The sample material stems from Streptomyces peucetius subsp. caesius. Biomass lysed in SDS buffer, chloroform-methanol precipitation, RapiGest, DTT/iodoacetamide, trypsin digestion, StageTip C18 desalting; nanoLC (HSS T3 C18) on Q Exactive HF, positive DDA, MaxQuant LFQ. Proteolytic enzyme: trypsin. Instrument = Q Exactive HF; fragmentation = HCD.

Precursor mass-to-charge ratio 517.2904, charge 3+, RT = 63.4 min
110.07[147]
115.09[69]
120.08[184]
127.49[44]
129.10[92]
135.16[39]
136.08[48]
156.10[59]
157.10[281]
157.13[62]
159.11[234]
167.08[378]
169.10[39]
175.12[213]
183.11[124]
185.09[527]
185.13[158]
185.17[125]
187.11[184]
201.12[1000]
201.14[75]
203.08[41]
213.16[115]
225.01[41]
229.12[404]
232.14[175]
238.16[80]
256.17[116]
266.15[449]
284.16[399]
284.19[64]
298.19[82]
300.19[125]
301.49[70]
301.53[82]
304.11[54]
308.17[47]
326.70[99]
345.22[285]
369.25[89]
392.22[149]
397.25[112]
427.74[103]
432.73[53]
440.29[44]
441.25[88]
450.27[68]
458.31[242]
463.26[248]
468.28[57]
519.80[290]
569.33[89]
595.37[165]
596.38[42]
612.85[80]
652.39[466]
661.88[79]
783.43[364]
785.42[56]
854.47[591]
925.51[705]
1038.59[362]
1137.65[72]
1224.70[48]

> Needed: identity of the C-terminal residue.
The residue is arginine (R).

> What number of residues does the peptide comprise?
It has 15 residues.

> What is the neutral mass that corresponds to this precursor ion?
(m/z − 1.00728) × 3 = 1548.849 Da.

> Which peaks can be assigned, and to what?
175.12: y1; 232.14: y2; 345.22: y3; 458.31: y4; 595.37: y5; 298.19: y5++; 652.39: y6; 326.70: y6++; 783.43: y7; 392.22: y7++; 854.47: y8; 427.74: y8++; 925.51: y9; 463.26: y9++; 1038.59: y10; 519.80: y10++; 1137.65: y11; 569.33: y11++; 612.85: y12++; 441.25: y13+++; 229.12: b2; 201.12: a2; 157.10: internal PS-CO; 157.13: internal LA-CO; 159.11: internal SV-CO; 167.08: internal PS-H2O; 169.10: internal SV-H2O; 185.09: internal PS; 185.13: internal LA; 185.17: internal VL-CO; 187.11: internal SV; 203.08: internal AM; 213.16: internal VL; 256.17: internal LAA; 266.15: internal PSV-H2O; 284.16: internal PSV; 284.19: internal VLA; 300.19: internal SVL; 308.17: internal GHI; 397.25: internal PSVL; 468.28: internal PSVLA; 110.07: Imm-H

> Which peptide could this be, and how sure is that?
VEPSVLAAMGHILGR, 99%